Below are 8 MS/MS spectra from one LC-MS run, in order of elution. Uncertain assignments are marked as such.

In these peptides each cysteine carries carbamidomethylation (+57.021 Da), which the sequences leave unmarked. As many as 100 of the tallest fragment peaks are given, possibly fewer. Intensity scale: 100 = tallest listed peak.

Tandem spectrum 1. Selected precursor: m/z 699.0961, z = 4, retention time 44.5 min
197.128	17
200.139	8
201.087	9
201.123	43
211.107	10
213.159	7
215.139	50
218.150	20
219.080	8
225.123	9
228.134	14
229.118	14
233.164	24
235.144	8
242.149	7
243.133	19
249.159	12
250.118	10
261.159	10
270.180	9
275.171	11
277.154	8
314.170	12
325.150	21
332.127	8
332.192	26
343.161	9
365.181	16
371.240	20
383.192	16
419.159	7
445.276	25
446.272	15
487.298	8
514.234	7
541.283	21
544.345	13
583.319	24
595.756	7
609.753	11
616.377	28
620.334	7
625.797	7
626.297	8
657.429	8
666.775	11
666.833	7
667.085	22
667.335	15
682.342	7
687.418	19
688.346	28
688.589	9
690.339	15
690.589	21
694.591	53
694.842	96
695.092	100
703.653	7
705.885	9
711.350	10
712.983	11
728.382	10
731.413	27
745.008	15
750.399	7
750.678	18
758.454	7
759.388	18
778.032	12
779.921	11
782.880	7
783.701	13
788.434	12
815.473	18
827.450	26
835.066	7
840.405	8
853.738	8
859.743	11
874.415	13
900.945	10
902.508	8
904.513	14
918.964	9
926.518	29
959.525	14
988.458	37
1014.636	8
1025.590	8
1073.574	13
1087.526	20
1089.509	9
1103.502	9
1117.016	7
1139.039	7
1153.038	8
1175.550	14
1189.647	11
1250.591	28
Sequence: EVNYLSMLTENPQRPYYLVLGGAK with a calcium ion in place of two protons (+37.947 Da) (unlocalised), 0.40
Assigned peaks:
- y2, 218.150
- y3, 275.171
- y4, 332.192
- y5, 445.276
- y6, 544.345
- y7, 657.429
- y13++, 731.413
- y14++, 788.434
- y23++++, 666.833
- b2, 229.118
- b3, 343.161
- y2-H2O, 200.139
- y14-NH3++, 779.921
- b2-H2O, 211.107
- b3-H2O, 325.150
- a2, 201.123
- p-H2O++++, 694.591
- p-NH3++++, 694.842
- LGG internal, 228.134
- VLG internal, 270.180
- y23++++ isotope, 667.085
- y23++++ 2nd isotope, 667.335
- p-NH3++++ isotope, 695.092

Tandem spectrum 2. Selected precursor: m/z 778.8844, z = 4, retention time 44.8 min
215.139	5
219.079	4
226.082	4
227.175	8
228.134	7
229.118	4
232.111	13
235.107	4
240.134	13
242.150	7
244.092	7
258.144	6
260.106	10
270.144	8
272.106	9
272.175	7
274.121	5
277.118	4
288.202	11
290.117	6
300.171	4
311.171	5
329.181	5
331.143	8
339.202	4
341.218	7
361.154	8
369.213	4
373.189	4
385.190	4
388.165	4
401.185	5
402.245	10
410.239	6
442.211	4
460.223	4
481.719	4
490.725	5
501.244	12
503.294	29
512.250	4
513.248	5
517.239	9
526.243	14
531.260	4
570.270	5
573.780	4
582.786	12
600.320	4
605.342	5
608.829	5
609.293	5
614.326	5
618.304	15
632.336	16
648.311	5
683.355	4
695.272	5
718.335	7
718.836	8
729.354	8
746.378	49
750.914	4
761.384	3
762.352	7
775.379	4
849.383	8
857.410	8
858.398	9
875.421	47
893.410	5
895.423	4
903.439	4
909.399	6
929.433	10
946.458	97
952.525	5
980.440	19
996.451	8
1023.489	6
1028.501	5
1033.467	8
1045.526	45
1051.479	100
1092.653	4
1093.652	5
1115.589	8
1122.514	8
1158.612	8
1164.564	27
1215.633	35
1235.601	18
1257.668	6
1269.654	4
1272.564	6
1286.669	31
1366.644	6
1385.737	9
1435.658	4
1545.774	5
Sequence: GTVVEGHNDAAIAMSLCVAGLVAENETNIR selected as M+1, 0.99
Cleavages seen: 20 of 29
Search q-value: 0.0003
From protein: 3-phosphoshikimate 1-carboxyvinyltransferase (aroA, A3DGD9)
Assigned peaks:
- y2, 288.202
- y3, 402.245
- y4, 503.294
- y5, 632.336
- y6, 746.378
- y7, 875.421
- y8, 946.458
- y9, 1045.526
- y10, 1158.612
- y11, 1215.633
- y12, 1286.669
- y13, 1385.737
- y14, 1545.774
- b3, 258.144
- b9, 909.399
- b10, 980.440
- b10++, 490.725
- b11, 1051.479
- b11++, 526.243
- b12, 1164.564
- b12++, 582.786
- b13, 1235.601
- b13++, 618.304
- b14, 1366.644
- y5-H2O, 614.326
- y6-NH3, 729.354
- y7-H2O, 857.410
- y7-NH3, 858.398
- y8-NH3, 929.433
- y9-NH3, 1028.501
- b3-H2O, 240.134
- b4-H2O, 339.202
- b10-H2O++, 481.719
- b11-H2O, 1033.467
- b11-H2O++, 517.239
- b12-H2O++, 573.780
- b13-H2O++, 609.293
- b15-H2O, 1435.658
- b15-H2O++, 718.335
- a11, 1023.489
- MS internal, 219.079
- EN-H2O internal, 226.082
- NI internal, 228.134
- VE internal, 229.118
- CV-CO internal, 232.111
- AGL internal, 242.150
- EN internal, 244.092
- CV internal, 260.106
- AMS-H2O internal, 272.106
- LC internal, 274.121
- AMS internal, 290.117
- TNI-H2O internal, 311.171
- TNI internal, 329.181
- CVA internal, 331.143
- VAGL internal, 341.218
- SLC internal, 361.154
- LCV internal, 373.189
- CVAG internal, 388.165
- SLCV internal, 460.223
- b15-H2O++ isotope, 718.836

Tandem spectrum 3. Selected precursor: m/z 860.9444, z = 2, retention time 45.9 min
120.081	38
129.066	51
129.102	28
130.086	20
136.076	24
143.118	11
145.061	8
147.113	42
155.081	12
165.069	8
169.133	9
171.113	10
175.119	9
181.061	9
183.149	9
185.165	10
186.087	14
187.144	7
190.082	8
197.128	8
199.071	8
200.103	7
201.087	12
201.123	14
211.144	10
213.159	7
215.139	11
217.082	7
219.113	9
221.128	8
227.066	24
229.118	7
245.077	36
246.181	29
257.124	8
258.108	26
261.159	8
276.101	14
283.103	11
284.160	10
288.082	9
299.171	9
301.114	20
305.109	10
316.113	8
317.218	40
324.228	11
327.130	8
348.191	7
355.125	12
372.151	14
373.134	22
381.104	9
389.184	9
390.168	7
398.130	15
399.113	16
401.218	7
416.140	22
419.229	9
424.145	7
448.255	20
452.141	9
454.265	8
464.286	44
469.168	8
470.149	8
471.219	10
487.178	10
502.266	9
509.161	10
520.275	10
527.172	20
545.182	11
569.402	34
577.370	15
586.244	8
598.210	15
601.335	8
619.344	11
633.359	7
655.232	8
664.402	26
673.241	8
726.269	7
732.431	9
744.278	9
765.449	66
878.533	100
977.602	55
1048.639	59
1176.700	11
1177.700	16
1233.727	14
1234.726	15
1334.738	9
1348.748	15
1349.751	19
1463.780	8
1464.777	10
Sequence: GAEDN(+0.98)GQAVITSLFAVK, 0.95
Mass error: +3.7 ppm
Cleavages seen: 15 of 16
From protein: Succinyl-diaminopimelate desuccinylase (COPRO5265_0246, B5Y767)
Assigned peaks:
- y1, 147.113
- y2, 246.181
- y3, 317.218
- y4, 464.286
- y5, 577.370
- y6, 664.402
- y7, 765.449
- y8, 878.533
- y9, 977.602
- y10, 1048.639
- y11, 1176.700
- y12, 1233.727
- y13, 1348.748
- y14, 1463.780
- b2, 129.066
- b3, 258.108
- b4, 373.134
- b6, 545.182
- b7, 673.241
- b8, 744.278
- y1-H2O, 129.102
- y1-NH3, 130.086
- b4-H2O, 355.125
- b5-H2O, 470.149
- b6-H2O, 527.172
- b7-H2O, 655.232
- b8-H2O, 726.269
- AV-CO internal, 143.118
- AV internal, 171.113
- VI-CO internal, 185.165
- GQ internal, 186.087
- IT-CO internal, 187.144
- IT-H2O internal, 197.128
- QA internal, 200.103
- AE internal, 201.087
- SL internal, 201.123
- VI internal, 213.159
- IT internal, 215.139
- ED-CO internal, 217.082
- FA internal, 219.113
- ED-H2O internal, 227.066
- ED internal, 245.077
- GQA internal, 257.124
- LF internal, 261.159
- DN(+0.98)G internal, 288.082
- QAV internal, 299.171
- N(+0.98)GQ internal, 301.114
- AED internal, 316.113
- SLF internal, 348.191
- N(+0.98)GQA internal, 372.151
- DN(+0.98)GQ internal, 416.140
- SLFA internal, 419.229
- imm(F), 120.081
- y12 isotope, 1234.726
- y13 isotope, 1349.751
- y14 isotope, 1464.777

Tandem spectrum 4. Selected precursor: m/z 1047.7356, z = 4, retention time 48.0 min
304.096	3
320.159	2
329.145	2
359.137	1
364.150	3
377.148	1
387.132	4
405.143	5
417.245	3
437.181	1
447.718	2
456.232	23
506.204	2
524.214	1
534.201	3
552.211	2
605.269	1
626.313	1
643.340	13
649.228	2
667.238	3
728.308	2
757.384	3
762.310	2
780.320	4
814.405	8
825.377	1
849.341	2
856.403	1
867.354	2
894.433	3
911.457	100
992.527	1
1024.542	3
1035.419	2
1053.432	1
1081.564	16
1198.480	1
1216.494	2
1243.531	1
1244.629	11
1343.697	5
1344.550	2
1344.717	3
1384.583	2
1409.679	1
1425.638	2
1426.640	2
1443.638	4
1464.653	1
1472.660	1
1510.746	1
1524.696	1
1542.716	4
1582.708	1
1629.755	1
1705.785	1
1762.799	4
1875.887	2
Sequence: N(+0.98)GMTFDLSWYSVPKEEEDKEEETVVYGIPGNPELER, 0.90
Mass error: -1.7 ppm
Cleavages seen: 17 of 35
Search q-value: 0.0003
From protein: DUF1911 domain-containing protein (Cthe_2855, A3DJC5)
Assigned peaks:
- y3, 417.245
- y5, 643.340
- y6, 757.384
- y7, 814.405
- y8, 911.457
- y8++, 456.232
- y9, 1024.542
- y10, 1081.564
- y11, 1244.629
- y12, 1343.697
- b3, 304.096
- b4, 405.143
- b5, 552.211
- b6, 667.238
- b7, 780.320
- b8, 867.354
- b9, 1053.432
- b10, 1216.494
- b25++, 1472.660
- b27++, 1582.708
- y5-NH3, 626.313
- y8-NH3, 894.433
- y8-NH3++, 447.718
- b4-H2O, 387.132
- b5-H2O, 534.201
- b6-H2O, 649.228
- b7-H2O, 762.310
- b8-H2O, 849.341
- b9-H2O, 1035.419
- b10-H2O, 1198.480
- b12-H2O, 1384.583
- a4, 377.148
- a5, 524.214
- VYG internal, 320.159
- TFD internal, 364.150
- SWY internal, 437.181
- PKEEED internal, 728.308

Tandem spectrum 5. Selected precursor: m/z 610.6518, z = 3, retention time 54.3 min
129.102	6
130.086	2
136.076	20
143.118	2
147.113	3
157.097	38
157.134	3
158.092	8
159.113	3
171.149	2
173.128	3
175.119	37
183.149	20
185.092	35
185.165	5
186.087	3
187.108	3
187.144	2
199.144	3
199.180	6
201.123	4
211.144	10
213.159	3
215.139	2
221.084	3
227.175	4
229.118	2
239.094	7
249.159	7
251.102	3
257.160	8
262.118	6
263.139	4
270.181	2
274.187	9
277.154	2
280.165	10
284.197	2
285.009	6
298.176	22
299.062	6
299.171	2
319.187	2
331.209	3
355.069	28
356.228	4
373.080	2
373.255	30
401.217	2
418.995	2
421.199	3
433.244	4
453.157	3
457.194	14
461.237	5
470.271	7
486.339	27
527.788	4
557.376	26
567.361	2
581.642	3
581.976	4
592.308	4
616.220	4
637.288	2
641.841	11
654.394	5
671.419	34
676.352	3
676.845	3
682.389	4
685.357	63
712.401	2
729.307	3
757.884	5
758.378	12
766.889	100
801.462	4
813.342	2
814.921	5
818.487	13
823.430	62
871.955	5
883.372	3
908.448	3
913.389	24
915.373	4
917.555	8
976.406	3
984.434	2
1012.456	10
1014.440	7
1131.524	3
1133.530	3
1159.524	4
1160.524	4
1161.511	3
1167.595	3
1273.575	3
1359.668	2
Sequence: SPLYSVEDVFNAIVVR and a sodium ion in place of a proton (+21.982 Da), position not fixed by the fragments, 0.90
From protein: Homoserine dehydrogenase (Cthe_1376, A3DF79)
Assigned peaks:
- y1, 175.119
- y2, 274.187
- y3, 373.255
- y4, 486.339
- y5, 557.376
- y6, 671.419
- y7, 818.487
- y8, 917.555
- y10++, 592.308
- y11++, 641.841
- y12++, 685.357
- y13++, 766.889
- y14++, 823.430
- y15++, 871.955
- y15+++, 581.642
- b2, 185.092
- b3, 298.176
- b4, 461.237
- b8, 913.389
- b9, 1012.456
- b10, 1159.524
- b11, 1273.575
- y1-NH3, 158.092
- y2-NH3, 257.160
- y3-NH3, 356.228
- y6-NH3, 654.394
- y7-NH3, 801.462
- y12-H2O++, 676.352
- y12-NH3++, 676.845
- y13-H2O++, 757.884
- y13-NH3++, 758.378
- y14-NH3++, 814.921
- b3-H2O, 280.165
- a2, 157.097
- a3, 270.181
- a4, 433.244
- a10, 1131.524
- SV-CO internal, 159.113
- VV-CO internal, 171.149
- PL-CO internal, 183.149
- IV-CO internal, 185.165
- NA internal, 186.087
- SV internal, 187.108
- VV internal, 199.144
- PL internal, 211.144
- IV internal, 213.159
- LY-CO internal, 249.159
- YS internal, 251.102
- FN internal, 262.118
- LY internal, 277.154
- AIV internal, 284.197
- NAI internal, 299.171
- SVE(+21.98)D internal, 453.157
- imm(Y), 136.076
- y15+++ isotope, 581.976
- b10 isotope, 1160.524

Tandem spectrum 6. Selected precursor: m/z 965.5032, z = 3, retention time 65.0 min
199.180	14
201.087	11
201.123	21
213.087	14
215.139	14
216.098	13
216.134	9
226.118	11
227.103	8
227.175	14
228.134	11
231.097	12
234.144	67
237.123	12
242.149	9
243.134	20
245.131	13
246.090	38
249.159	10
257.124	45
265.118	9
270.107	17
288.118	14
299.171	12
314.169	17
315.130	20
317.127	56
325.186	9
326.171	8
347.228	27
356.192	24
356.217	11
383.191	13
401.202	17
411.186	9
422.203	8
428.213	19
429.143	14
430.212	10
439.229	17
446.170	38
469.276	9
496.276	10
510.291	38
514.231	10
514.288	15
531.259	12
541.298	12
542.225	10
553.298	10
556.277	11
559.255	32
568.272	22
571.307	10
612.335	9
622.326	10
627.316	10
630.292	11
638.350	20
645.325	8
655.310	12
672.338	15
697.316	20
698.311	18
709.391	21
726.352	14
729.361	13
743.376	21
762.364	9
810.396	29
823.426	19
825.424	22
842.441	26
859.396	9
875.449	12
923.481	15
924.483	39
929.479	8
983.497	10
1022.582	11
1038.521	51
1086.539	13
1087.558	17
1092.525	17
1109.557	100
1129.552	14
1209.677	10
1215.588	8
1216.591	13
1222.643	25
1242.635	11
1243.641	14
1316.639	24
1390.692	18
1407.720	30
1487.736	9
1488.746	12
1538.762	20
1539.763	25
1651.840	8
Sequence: MNAEILAVGTELLMGQIANTNAQYISK selected as M+1, 0.98
Cleavages seen: 21 of 26
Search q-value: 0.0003
From protein: Putative competence-damage inducible protein (cinA, A3DEA5)
Assigned peaks:
- y2, 234.144
- y3, 347.228
- y4, 510.291
- y5, 638.350
- y6, 709.391
- y7, 823.426
- y8, 924.483
- y9, 1038.521
- y10, 1109.557
- y11, 1222.643
- y13, 1407.720
- y14, 1538.762
- y15, 1651.840
- b2, 246.090
- b3, 317.127
- b4, 446.170
- b5, 559.255
- b6, 672.338
- b7, 743.376
- b8, 842.441
- b11, 1129.552
- b12, 1242.635
- y2-H2O, 216.134
- y10-NH3, 1092.525
- y13-NH3, 1390.692
- b4-NH3, 429.143
- b5-NH3, 542.225
- b6-NH3, 655.310
- b7-NH3, 726.352
- b8-NH3, 825.424
- a5, 531.259
- IL-CO internal, 199.180
- AE internal, 201.087
- IS internal, 201.123
- TE-H2O internal, 213.087
- EI-CO internal, 215.139
- NT internal, 216.098
- IL internal, 227.175
- AVG internal, 228.134
- TE internal, 231.097
- QI internal, 242.149
- EI internal, 243.134
- LM internal, 245.131
- GTE-H2O internal, 270.107
- GTE internal, 288.118
- GQI internal, 299.171
- AEI internal, 314.169
- NAE internal, 315.130
- EIL internal, 356.217
- GTEL internal, 401.202
- NAEI internal, 428.213
- LMGQ internal, 430.212
- b12 isotope, 1243.641
- y14 isotope, 1539.763

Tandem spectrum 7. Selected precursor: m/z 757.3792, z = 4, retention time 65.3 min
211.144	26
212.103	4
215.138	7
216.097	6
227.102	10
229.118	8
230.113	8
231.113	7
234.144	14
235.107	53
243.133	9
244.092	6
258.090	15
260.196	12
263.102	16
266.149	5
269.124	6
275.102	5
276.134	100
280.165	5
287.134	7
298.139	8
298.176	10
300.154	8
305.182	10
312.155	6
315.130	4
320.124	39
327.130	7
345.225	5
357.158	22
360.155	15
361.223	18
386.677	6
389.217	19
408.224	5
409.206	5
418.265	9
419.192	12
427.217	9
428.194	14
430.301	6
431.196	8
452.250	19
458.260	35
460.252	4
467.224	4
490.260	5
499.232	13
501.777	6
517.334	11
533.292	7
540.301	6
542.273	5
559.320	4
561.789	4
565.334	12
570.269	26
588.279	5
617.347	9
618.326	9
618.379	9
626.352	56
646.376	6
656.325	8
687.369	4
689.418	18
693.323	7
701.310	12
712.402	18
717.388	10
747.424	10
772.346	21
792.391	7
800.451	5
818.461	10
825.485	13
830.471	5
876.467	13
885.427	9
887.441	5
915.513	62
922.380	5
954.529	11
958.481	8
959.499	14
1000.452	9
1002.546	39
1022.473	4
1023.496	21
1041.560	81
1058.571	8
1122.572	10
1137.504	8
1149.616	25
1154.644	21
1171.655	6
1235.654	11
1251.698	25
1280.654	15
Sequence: GFAIPCVAAAMALDAGTQMFSPEATSGLIK selected as M+1, 0.90
Cleavages seen: 14 of 29
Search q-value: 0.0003
From protein: Methyl-coenzyme M reductase I subunit beta (mcrB, O27236)
Assigned peaks:
- y2, 260.196
- y4, 430.301
- y5, 517.334
- y6, 618.379
- y7, 689.418
- y8, 818.461
- y9, 915.513
- y9++, 458.260
- y10, 1002.546
- y10++, 501.777
- y11, 1149.616
- y12, 1280.654
- b3, 276.134
- b4, 389.217
- b9, 887.441
- b10, 958.481
- y8-H2O, 800.451
- a4, 361.223
- AGT-H2O internal, 212.103
- AGT internal, 230.113
- DAG internal, 244.092
- GTQ-H2O internal, 269.124
- GTQ internal, 287.134
- PEA internal, 298.139
- ALD internal, 300.154
- PCV internal, 357.158
- PCVA internal, 428.194
- MALD internal, 431.196
- PCVAA internal, 499.232
- PCVAAA internal, 570.269

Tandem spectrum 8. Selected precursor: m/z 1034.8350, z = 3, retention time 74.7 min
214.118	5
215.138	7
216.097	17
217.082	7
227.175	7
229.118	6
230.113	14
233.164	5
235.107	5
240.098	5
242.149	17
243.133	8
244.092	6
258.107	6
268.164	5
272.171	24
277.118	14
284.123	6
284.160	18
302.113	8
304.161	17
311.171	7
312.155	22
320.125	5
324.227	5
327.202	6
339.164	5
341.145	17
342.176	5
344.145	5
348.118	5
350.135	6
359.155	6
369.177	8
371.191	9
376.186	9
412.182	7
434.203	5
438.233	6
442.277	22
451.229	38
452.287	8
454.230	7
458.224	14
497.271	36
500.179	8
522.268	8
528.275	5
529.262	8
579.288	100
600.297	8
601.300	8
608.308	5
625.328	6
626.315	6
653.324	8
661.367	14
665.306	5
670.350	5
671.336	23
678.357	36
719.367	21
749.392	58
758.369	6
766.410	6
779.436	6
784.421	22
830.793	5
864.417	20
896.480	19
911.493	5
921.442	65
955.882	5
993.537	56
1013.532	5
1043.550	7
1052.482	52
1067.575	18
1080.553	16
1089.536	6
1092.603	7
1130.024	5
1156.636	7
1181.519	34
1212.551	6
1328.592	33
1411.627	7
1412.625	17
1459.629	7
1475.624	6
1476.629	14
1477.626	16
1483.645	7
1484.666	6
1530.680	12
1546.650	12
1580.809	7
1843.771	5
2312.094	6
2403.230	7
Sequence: NTLQ(+0.98)AAALSTILEQTAM(+15.99)FEMGDAVGAFER, 0.55 or N(+0.98)TLQAAALSTILEQTAM(+15.99)FEMGDAVGAFER, 0.40
From protein: Methyl-coenzyme M reductase I subunit beta (mcrB, O27236)
Assigned peaks for the first candidate:
- y2, 304.161
- y3, 451.229
- y4, 522.268
- y5, 579.288
- y6, 678.357
- y7, 749.392
- y8, 864.417
- y9, 921.442
- y10, 1052.482
- y11, 1181.519
- y12, 1328.592
- y13, 1475.624
- y14, 1546.650
- b2, 216.097
- b4, 458.224
- b5, 529.262
- b6, 600.297
- b7, 671.336
- b8, 784.421
- y3-NH3, 434.203
- y13-CH4SO, 1411.627
- b3-H2O, 311.171
- b3-NH3, 312.155
- b7-H2O, 653.324
- b8-H2O, 766.410
- b11-H2O, 1067.575
- AAA internal, 214.118
- TL internal, 215.138
- IL internal, 227.175
- QT internal, 230.113
- EQ-H2O internal, 240.098
- LQ(+0.98) internal, 243.133
- GDA internal, 244.092
- EQ internal, 258.107
- FE internal, 277.118
- TAM(+15.99) internal, 320.125
- AAAL internal, 327.202
- EQT-H2O internal, 341.145
- EQT internal, 359.155
- LEQ internal, 371.191

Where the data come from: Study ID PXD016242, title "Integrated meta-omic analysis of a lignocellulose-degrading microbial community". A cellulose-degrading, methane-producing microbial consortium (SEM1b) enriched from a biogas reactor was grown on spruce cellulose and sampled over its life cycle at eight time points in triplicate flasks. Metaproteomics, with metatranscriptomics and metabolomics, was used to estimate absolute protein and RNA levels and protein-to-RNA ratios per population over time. The protein sample was treated with trypsin for digestion. Fragmentation was carried out by HCD, with Q Exactive as the instrument.